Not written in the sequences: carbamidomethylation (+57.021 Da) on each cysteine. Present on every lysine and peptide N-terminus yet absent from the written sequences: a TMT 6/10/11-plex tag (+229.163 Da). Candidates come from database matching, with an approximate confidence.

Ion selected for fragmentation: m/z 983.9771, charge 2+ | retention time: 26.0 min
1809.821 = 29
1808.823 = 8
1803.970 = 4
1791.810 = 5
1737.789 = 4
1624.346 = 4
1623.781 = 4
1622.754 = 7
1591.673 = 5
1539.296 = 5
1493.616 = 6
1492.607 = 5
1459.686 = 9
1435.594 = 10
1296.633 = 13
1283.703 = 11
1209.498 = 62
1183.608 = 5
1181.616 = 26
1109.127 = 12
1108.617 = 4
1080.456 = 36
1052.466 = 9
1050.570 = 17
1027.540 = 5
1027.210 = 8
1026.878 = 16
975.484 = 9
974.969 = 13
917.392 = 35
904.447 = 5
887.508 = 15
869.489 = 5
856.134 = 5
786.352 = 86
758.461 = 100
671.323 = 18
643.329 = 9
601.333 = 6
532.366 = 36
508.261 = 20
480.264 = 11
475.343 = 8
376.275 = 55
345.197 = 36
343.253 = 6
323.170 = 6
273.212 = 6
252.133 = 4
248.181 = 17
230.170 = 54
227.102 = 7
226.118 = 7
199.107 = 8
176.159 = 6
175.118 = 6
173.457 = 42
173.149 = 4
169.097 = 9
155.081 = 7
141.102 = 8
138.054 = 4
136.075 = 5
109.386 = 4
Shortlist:
1) DYYDMYEPEGVK, very high
Modifications: only the fixed ones; Molecular formula: C84[13C]8H133N15[15N]2O28S; Monoisotopic mass: 1965.9436 Da; Mass error: -2.0 ppm; Intensity explained: 72%; Bonds covered: 10 of 11; Source protein: Chloride anion exchanger (SLC26A3, P40879); Taxon: Homo sapiens; Observed mass: 1965.940 Da
Peak identities: 376.275 [y1], 475.343 [y2], 532.366 [y3], 758.461 [y5], 887.508 [y6], 1050.570 [y7], 1181.616 [y8], 1296.633 [y9], 1459.686 [y10], 1622.754 [y11], 345.197 [b1], 508.261 [b2], 671.323 [b3], 786.352 [b4], 917.392 [b5], 1080.456 [b6], 1209.498 [b7], 1435.594 [b9], 1492.607 [b10], 1591.673 [b11], 869.489 [y6-H2O], 480.264 [a2], 643.329 [a3], 1052.466 [a6], 974.969 [prec-H2O++], 199.107 [EP-CO internal], 227.102 [EP internal], 136.075 [imm. Y], 230.170 [tag ion], 1493.616 [b10 M+1]

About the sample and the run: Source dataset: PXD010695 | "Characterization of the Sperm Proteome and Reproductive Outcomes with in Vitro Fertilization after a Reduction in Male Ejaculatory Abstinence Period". Sample origin: Homo sapiens. Sample details: material: sperm from semen; clinical group: normal. The enzyme used for digestion was trypsin. The measurements used Orbitrap Fusion as the mass spectrometer and HCD for fragmentation.